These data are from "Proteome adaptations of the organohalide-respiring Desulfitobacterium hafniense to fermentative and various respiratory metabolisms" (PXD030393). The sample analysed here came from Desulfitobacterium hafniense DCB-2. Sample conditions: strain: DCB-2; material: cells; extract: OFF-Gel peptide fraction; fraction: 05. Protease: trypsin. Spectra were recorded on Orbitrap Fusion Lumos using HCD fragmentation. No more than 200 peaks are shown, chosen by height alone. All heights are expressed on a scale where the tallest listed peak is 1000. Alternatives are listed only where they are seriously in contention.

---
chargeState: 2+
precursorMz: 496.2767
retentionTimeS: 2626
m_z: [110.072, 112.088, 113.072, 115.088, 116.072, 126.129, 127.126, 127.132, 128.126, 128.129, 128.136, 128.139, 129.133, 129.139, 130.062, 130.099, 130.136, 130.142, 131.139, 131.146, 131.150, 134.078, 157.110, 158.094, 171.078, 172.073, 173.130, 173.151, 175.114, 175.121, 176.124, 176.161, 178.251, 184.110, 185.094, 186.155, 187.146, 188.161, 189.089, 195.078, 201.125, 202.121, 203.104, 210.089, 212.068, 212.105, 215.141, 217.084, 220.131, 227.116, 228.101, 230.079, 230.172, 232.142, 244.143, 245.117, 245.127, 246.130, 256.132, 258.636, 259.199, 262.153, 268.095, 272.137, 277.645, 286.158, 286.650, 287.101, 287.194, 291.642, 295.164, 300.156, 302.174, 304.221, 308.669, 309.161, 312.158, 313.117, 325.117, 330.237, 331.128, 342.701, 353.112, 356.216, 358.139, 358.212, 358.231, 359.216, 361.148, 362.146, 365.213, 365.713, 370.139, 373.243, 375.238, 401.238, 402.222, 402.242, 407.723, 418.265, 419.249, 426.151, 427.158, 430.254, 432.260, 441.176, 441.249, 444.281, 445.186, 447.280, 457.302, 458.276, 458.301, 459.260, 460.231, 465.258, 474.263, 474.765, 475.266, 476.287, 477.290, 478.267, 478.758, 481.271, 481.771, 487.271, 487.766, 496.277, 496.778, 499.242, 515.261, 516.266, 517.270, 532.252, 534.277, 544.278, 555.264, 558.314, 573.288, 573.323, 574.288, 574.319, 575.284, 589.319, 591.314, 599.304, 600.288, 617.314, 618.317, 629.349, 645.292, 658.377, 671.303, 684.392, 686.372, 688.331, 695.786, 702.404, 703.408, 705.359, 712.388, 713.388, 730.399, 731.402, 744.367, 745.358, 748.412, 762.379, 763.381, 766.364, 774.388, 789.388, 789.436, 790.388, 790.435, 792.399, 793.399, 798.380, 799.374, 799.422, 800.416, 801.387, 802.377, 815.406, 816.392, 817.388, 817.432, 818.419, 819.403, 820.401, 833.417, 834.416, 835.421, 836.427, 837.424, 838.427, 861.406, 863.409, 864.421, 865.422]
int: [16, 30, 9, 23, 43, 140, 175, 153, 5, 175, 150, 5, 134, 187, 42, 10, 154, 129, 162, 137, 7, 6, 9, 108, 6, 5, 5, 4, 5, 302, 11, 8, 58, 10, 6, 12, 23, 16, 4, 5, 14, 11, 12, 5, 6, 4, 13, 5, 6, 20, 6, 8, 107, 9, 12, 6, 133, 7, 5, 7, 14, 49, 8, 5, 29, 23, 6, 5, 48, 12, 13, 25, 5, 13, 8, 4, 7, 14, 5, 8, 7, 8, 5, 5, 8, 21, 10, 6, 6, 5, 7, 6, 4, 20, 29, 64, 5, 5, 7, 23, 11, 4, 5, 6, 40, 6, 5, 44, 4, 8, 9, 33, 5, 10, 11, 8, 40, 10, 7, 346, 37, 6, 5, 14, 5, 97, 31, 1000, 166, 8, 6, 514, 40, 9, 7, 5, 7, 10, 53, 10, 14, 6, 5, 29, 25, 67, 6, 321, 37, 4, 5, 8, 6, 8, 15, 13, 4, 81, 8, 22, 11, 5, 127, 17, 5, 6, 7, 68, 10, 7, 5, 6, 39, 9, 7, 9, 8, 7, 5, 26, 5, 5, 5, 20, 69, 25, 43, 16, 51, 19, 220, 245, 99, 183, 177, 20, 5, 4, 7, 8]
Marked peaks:
m/z 175.121: y1 +R
m/z 262.153: y2 +S
m/z 375.238: y3 +L
m/z 476.287: y4 +T
m/z 591.314: y5 +D
m/z 705.359: y6 +N
m/z 287.194: b1 +[TMT6plex]-G
m/z 401.238: b2 +N
m/z 516.266: b3 +D
m/z 617.314: b4 +T
m/z 730.399: b5 +L
m/z 817.432: b6 +S
m/z 157.110: y1-H2O
m/z 158.094: y1-NH3
m/z 244.143: y2-H2O
m/z 245.127: y2-NH3
m/z 358.212: y3-NH3
m/z 458.276: y4-H2O
m/z 459.260: y4-NH3
m/z 688.331: y6-NH3
m/z 499.242: b3-NH3
m/z 599.304: b4-H2O
m/z 600.288: b4-NH3
m/z 712.388: b5-H2O
m/z 799.422: b6-H2O
m/z 259.199: a1
m/z 373.243: a2
m/z 589.319: a4
m/z 702.404: a5
m/z 789.436: a6
m/z 487.271: precursor-H2O(2+)
m/z 487.766: precursor-NH3(2+)
m/z 496.277: precursor(2+)
m/z 173.130: int(LS-CO)
m/z 187.146: int(TL-CO)
m/z 189.089: int(DT-CO)
m/z 201.125: int(LS)
m/z 215.141: int(TL)
m/z 217.084: int(DT)
m/z 230.079: int(ND)
m/z 302.174: int(TLS)
m/z 313.117: int(NDT-H2O)
m/z 331.128: int(NDT)
m/z 112.088: Imm-R-NH3
m/z 230.172: cleaved tag
m/z 126.129: tag reporter
m/z 127.126: tag reporter
m/z 127.132: tag reporter
m/z 128.126: tag reporter
m/z 128.129: tag reporter
m/z 128.136: tag reporter
m/z 128.139: tag reporter
m/z 129.133: tag reporter
m/z 129.139: tag reporter
m/z 130.136: tag reporter
m/z 130.142: tag reporter
m/z 131.139: tag reporter
m/z 131.146: tag reporter
m/z 131.150: tag reporter
m/z 176.124: y1 isotope
m/z 246.130: y2-NH3 isotope
m/z 359.216: y3-NH3 isotope
m/z 402.242: b2 isotope
m/z 477.290: y4 isotope
m/z 496.778: precursor(2+) isotope
m/z 517.270: b3 isotope
m/z 618.317: b4 isotope
m/z 703.408: a5 isotope
m/z 713.388: b5-H2O isotope
m/z 731.402: b5 isotope
m/z 790.435: a6 isotope
Best match: [TMT6plex]-GNDTLSR 0.99
Mods: a TMT 6/10/11-plex tag on the N-terminus; Formula: C37[13C]4H71N12[15N]O15; Calculated monoisotopic mass: 990.5297 Da; Mass error: +9.2 ppm; Share of listed intensity explained: 71%; Backbone bonds with an ion: 6 of 6; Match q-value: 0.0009; Source protein: Transcription antitermination protein NusB (nusB, B8FQ61); Residues: 141-147; Residues whose order the peaks leave open: none